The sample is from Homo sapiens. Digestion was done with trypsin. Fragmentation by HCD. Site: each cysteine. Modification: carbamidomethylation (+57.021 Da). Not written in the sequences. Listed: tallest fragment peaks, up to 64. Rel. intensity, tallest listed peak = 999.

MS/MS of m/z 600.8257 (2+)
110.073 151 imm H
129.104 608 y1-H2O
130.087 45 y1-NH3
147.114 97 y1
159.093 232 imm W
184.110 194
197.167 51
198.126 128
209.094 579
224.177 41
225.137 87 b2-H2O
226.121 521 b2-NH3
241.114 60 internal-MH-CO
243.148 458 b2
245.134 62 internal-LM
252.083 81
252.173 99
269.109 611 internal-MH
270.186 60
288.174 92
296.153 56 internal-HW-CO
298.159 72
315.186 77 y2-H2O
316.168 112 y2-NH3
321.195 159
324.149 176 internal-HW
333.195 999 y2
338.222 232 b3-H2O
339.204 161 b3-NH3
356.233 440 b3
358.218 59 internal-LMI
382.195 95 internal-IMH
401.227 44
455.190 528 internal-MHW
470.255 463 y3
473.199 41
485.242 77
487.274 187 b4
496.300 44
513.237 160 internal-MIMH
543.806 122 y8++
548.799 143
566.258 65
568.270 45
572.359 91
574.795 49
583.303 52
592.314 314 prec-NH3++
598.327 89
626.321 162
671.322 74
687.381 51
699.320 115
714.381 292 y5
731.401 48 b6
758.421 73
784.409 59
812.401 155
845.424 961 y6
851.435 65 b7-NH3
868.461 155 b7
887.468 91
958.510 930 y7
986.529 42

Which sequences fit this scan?
NKLMIMHWK (prob. 0.99)

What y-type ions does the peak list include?
y1, y2, y3, y5, y6, y7 and y8.

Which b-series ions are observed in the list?
b2, b3, b4, b6 and b7.

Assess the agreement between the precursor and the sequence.
With a calculated m/z of 600.8226, the error comes to +5.1 ppm.